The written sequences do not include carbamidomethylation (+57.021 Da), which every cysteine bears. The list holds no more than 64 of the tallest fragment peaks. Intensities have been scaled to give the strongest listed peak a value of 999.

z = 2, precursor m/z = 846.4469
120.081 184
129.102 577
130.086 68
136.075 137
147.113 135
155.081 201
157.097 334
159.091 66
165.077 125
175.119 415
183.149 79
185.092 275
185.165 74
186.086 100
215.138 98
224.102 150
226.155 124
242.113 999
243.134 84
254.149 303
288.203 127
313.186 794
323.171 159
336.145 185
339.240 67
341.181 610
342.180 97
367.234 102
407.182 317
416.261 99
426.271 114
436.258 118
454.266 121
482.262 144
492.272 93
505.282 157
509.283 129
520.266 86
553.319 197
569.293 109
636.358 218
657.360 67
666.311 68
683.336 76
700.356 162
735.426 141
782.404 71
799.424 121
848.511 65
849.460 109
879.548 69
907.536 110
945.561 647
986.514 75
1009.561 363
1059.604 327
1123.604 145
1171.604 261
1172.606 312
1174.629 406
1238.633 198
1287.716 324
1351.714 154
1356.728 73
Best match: SPGVIDNPLVM(+15.99)HQLR
Posterior probability: 99%
Next best: none
Monoisotopic mass: 1690.8825 Da
Error: -1.9 ppm
Intensity explained: 70%
Neutral mass: 1690.879 Da
Order not fixed by the main ion series: S1-P2, P8-L9
Assignments:
175.119 → y1
288.203 → y2
416.261 → y3
553.319 → y4
700.356 → y5
799.424 → y6
1009.561 → y8
505.282 → y8(2+)
1123.604 → y9
1238.633 → y10
1351.714 → y11
185.092 → b2
242.113 → b3
341.181 → b4
454.266 → b5
569.293 → b6
683.336 → b7
636.358 → y5-CH4SO
735.426 → y6-CH4SO
782.404 → y6-NH3
848.511 → y7-CH4SO
945.561 → y8-CH4SO
1059.604 → y9-CH4SO
1174.629 → y10-CH4SO
1287.716 → y11-CH4SO
224.102 → b3-H2O
323.171 → b4-H2O
436.258 → b5-H2O
666.311 → b7-NH3
157.097 → a2
313.186 → a4
426.271 → a5
155.081 → int PG
254.149 → int PGV
367.234 → int PGVI
482.262 → int PGVID

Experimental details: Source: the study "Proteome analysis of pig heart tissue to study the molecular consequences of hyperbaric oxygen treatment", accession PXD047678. The sample analysed here came from Sus scrofa domesticus. Cleaved with trypsin. Fragmentation: HCD; instrument: Q Exactive.